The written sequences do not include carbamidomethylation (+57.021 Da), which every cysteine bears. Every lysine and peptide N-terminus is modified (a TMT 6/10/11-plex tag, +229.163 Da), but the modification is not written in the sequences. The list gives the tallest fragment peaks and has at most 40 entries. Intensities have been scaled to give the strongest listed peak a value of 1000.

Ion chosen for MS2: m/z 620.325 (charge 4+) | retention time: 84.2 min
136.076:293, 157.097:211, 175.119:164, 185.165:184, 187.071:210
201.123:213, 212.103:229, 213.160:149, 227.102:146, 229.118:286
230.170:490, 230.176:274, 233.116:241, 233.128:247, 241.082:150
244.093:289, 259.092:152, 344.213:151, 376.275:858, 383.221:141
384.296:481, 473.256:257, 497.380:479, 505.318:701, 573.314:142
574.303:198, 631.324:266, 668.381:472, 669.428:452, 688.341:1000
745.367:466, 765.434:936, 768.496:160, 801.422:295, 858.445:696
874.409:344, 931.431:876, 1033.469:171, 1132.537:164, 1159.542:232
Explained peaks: 376.275 -> y1 | 505.318 -> y2 | 668.381 -> y3 | 765.434 -> y4 | 383.221 -> y4++ | 344.213 -> b1 | 473.256 -> b2 | 574.303 -> b3 | 631.324 -> b4 | 688.341 -> b5 | 745.367 -> b6 | 874.409 -> b7 | 931.431 -> b8 | 1159.542 -> b10 | 157.097 -> internal-GV | 185.165 -> internal-VL-CO | 187.071 -> internal-GE | 201.123 -> internal-VE-CO | 213.160 -> internal-VL | 227.102 -> internal-EP | 229.118 -> internal-VE | 244.093 -> internal-NE | 136.076 -> immonium Y | 230.170 -> intact tag
Match: NETGGGEGVEVLVNEPYEK
Probability correct: 99%
Calculated monoisotopic mass: 2477.2691 Da
Intensity explained: 68%
Cleavages seen: 13 of 18
Protein match: Phosphatidylinositol transfer protein alpha isoform (PITPNA, Q00169)
Protein's organism: Homo sapiens
Precursor neutral mass: 2477.271 Da
Residues the ladder does not order: V9-E10, V11-E15

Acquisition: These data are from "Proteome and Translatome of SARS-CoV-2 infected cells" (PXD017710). The material is from Homo sapiens. Recorded for this sample: run type: fraction series; material: cells; fraction: 1. For digestion, trypsin was used. Data were collected with HCD fragmentation on Q Exactive HF.